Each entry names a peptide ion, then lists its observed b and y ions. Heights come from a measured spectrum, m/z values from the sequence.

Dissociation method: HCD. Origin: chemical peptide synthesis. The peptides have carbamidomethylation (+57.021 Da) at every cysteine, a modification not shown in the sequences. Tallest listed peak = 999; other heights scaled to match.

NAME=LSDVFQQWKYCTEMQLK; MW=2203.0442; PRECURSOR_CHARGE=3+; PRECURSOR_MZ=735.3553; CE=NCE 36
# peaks
(1072.4802 999) (y8)
(316.1503 829) (b3)
(201.1234 669) (b2)
(260.1969 629) (y2)
(909.4169 629) (y7)
(147.1128 500) (y1)
(1200.5752 480) (y9)
(519.2960 440) (y4)
(1386.6544 260) (y10)
(895.4236 230) (y13 2+)
(388.2554 210) (y3)
(648.3385 210) (y5)
(600.7912 160) (y9 2+)
(1002.4713 80) (y15 2+)
(693.8309 70) (y10 2+)
(375.1967 50) (y6 2+)
(944.9579 50) (y14 2+)

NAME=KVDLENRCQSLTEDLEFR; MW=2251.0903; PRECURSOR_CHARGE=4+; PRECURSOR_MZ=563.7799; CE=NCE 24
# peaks
(564.3140 999) (y4)
(672.3405 989) (b11 2+)
(451.2299 949) (y3)
(615.7984 879) (b10 2+)
(679.3409 719) (y5)
(844.8990 599) (b14 2+)
(322.1874 509) (y2)
(722.8643 450) (b12 2+)
(482.2453 410) (b12 3+)
(808.3835 390) (y6)
(909.4312 290) (y7)
(555.2773 240) (y9 2+)
(572.2824 240) (b9 2+)
(410.8680 210) (b10 3+)
(455.2193 190) (y7 2+)
(787.3856 180) (b13 2+)
(282.6606 140) (y4 2+)
(175.1190 70) (y1)
(340.1741 70) (y5 2+)
(404.6954 60) (y6 2+)
(901.4411 60) (b15 2+)
(343.1976 40) (b3)
(508.2531 40) (b8 2+)
(585.3243 40) (b5)
(228.1707 20) (b2)
(293.1658 20) (b5 2+)
(381.8574 20) (b9 3+)
(428.2378 20) (b7 2+)
(456.2816 20) (b4)
(601.2965 20) (b15 3+)
(226.1186 10) (y3 2+)
(511.7613 10) (y8 2+)
(525.2595 10) (b13 3+)

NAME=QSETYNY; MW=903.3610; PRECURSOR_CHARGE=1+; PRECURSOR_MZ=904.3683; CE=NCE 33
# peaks
(216.0979 999) (b2)
(345.1405 614) (b3)
(296.1241 572) (y2)
(446.1881 260) (b4)
(459.1874 135) (y3)
(609.2515 104) (b5)
(723.2944 83) (b6)
(182.0812 62) (y1)

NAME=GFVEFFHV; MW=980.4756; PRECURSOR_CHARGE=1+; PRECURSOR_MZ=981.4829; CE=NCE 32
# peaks
(255.1452 999) (y2)
(402.2136 310) (y3)
(433.2082 250) (b4)
(304.1656 220) (b3)
(580.2766 190) (b5)
(864.4039 190) (b7)
(549.2820 160) (y4)
(205.0972 120) (b2)
(678.3246 90) (y5)
(727.3450 80) (b6)
(777.3930 40) (y6)

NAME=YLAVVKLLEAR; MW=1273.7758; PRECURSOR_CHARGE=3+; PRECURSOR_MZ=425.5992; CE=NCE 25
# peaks
(499.8215 999) (y9 2+)
(556.3635 220) (y10 2+)
(601.3668 150) (y5)
(414.7687 140) (y7 2+)
(277.1547 130) (b2)
(246.1561 100) (y2)
(464.3029 100) (y8 2+)
(488.2827 100) (y4)
(365.2345 80) (y6 2+)
(729.4617 80) (y6)
(375.1987 50) (y3)
(828.5302 50) (y7)
(348.1918 30) (b3)
(175.1190 10) (y1)

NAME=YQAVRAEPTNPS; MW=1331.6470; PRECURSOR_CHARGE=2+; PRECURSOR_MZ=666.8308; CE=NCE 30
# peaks
(203.1026 999) (y2)
(1130.5588 629) (b10)
(818.4155 260) (b7)
(1041.5323 130) (y10)
(292.1292 110) (b2)
(1016.5160 110) (b9)
(317.1456 70) (y3)
(515.2460 70) (y5)
(363.1663 50) (b3)
(565.7831 40) (b10 2+)
(614.3094 20) (b11 2+)
(618.3358 20) (b5)
(871.4268 20) (y8)
(915.4683 20) (b8)
(970.4952 20) (y9)
(689.3729 10) (b6)

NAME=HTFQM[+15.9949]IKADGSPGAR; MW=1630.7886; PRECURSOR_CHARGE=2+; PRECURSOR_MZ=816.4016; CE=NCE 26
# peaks
(544.2838 999) (y6)
(697.3483 999) (y13 2+)
(747.8721 999) (y14 2+)
(858.4428 500) (y9)
(1088.5193 500) (b9)
(239.1139 416) (b2)
(730.3478 416) (y8)
(774.3604 333) (b6)
(1393.6892 333) (y13)
(400.2303 250) (y4)
(659.3107 250) (y7)
(175.1190 166) (y1)
(661.2762 166) (b5)
(902.4553 166) (b7)
(971.5269 166) (y10)
(386.1823 83) (b3)
(623.8141 83) (y12 2+)
(1118.5623 83) (y11)

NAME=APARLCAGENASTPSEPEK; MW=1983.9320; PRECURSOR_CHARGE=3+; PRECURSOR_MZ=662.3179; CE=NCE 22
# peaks
(650.3091 999) (b13 2+)
(686.3356 825) (y6)
(556.2693 796) (b11 2+)
(874.4153 695) (y8)
(520.7507 420) (b10 2+)
(599.7853 261) (b12 2+)
(787.3832 246) (y7)
(343.6714 203) (y6 2+)
(463.7293 188) (b9 2+)
(926.4512 145) (b9)
(373.2082 130) (y3)
(740.3872 130) (b7)
(806.8729 116) (b16 2+)
(530.2513 58) (y10 2+)
(945.4524 58) (y9)
(1059.4952 58) (y10)
(394.1953 43) (y7 2+)
(1040.4941 43) (b10)
(1299.6110 43) (b13)
(147.1128 29) (y1)
(919.9205 29) (b18 2+)

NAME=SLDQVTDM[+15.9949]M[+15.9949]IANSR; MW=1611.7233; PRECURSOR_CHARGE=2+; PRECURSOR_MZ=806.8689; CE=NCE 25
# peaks
(1070.4604 999) (y9)
(447.2310 470) (y4)
(444.2089 400) (b4)
(543.2773 320) (b5)
(376.1939 290) (y3)
(969.4128 260) (y8)
(1169.5289 250) (y10)
(201.1234 190) (b2)
(262.1510 190) (y2)
(706.8109 170) (y12 2+)
(316.1503 140) (b3)
(854.3859 140) (y7)
(560.3151 120) (y5)
(649.2974 120) (y11 2+)
(644.3250 70) (b6)
(707.3505 70) (y6)
(1053.4227 70) (b9)
(585.2681 60) (y10 2+)
(1166.5068 60) (b10)
(175.1190 50) (y1)
(535.7339 50) (y9 2+)
(1412.6145 50) (y12)
(759.3519 40) (b7)
(1237.5439 40) (b11)
(906.3873 30) (b8)
(1297.5875 30) (y11)
(1351.5868 30) (b12)
(763.3529 20) (y13 2+)

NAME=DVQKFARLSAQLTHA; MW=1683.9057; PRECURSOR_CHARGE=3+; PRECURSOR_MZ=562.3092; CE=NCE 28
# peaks
(671.8831 999) (y12 2+)
(607.8356 833) (y11 2+)
(735.9124 833) (y13 2+)
(227.1139 500) (y2)
(215.1026 333) (b2)
(523.2931 333) (b9 2+)
(534.3015 333) (y10 2+)
(729.9068 333) (b13 2+)
(622.8409 166) (b11 2+)
(679.3830 166) (b12 2+)

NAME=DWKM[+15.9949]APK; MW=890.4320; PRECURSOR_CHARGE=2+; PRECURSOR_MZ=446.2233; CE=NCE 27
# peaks
(388.7098 999) (y6 2+)
(590.3331 490) (y5)
(462.2381 190) (y4)
(244.1656 150) (y2)
(302.1135 120) (b2)
(648.2810 70) (b5)
(147.1128 60) (y1)
(315.2027 60) (y3)
(295.6702 30) (y5 2+)
(430.2085 20) (b3)
(577.2439 20) (b4)
(745.3338 10) (b6)
(776.4124 10) (y6)